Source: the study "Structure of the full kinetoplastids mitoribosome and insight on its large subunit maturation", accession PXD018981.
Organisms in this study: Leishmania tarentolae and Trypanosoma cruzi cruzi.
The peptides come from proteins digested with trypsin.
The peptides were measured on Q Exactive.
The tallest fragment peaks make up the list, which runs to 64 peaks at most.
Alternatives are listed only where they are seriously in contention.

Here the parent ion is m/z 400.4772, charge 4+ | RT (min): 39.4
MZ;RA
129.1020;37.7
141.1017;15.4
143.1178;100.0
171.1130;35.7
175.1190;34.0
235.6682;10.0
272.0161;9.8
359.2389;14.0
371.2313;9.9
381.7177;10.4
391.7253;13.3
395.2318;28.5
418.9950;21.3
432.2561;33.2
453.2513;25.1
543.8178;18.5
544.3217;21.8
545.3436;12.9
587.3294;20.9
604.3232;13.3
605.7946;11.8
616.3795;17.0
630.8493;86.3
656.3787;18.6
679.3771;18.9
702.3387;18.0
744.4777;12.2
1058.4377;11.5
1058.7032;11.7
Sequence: AVAPSTQEAKKEAIR
Conf.: almost certain, 99%
Modifications: none | Theoretical neutral mass: 1597.8788 Da | Bonds covered: 8 of 14 | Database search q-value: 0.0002
Fragment matches: 175.1190 = y1 | 359.2389 = y3 | 616.3795 = y5 | 744.4777 = y6 | 587.3294 = y10^2+ | 630.8493 = y11^2+ | 679.3771 = y12^2+ | 453.2513 = y12^3+ | 171.1130 = b2 | 143.1178 = a2